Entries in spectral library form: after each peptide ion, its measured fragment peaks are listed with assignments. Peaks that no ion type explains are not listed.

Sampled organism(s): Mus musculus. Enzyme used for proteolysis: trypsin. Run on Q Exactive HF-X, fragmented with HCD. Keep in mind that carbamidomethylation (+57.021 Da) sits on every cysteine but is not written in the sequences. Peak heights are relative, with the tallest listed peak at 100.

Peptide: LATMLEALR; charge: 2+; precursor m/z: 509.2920
```text
601.3671 -> 100 <y5>
833.4550 -> 99 <y7>
157.1336 -> 71 <a2>
185.1287 -> 62 <b2>
488.2829 -> 54 <y4>
732.4069 -> 53 <y6>
904.4904 -> 37 <y8>
102.0553 -> 33 <imm(E)>
173.0922 -> 28 <int AT>
286.1768 -> 27 <b3>
205.1012 -> 25 <int TM-CO>
443.7434 -> 25 <y8-H2O^2>
359.2394 -> 25 <y3>
201.0876 -> 25 <int EA>
175.1194 -> 24 <y1>
233.0962 -> 18 <int TM>
155.0814 -> 15 <int AT-H2O>
268.1649 -> 13 <b3-H2O>
408.2275 -> 10 <y7-H2O^2>
886.4776 -> 8 <y8-H2O>
```
Reliability: 99%

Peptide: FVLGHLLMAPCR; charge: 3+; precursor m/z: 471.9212
```text
120.0812 -> 100 <imm(F)>
219.1497 -> 50 <a2>
308.1719 -> 29 <int LGH>
634.2780 -> 29 <y5>
747.3658 -> 29 <y6>
110.0717 -> 25 <imm(H)>
432.2011 -> 20 <y3>
860.4526 -> 19 <y7>
503.2364 -> 17 <y4>
499.2589 -> 13 <y8^2>
421.2563 -> 11 <int LGHL>
584.3098 -> 11 <y10^2>
195.0881 -> 8 <int GH>
175.1194 -> 7 <y1>
104.0531 -> 7 <imm(M)>
527.7700 -> 6 <y9^2>
247.1451 -> 6 <b2>
251.1507 -> 6 <int HL>
216.6062 -> 5 <y3^2>
```
Reliability: 99%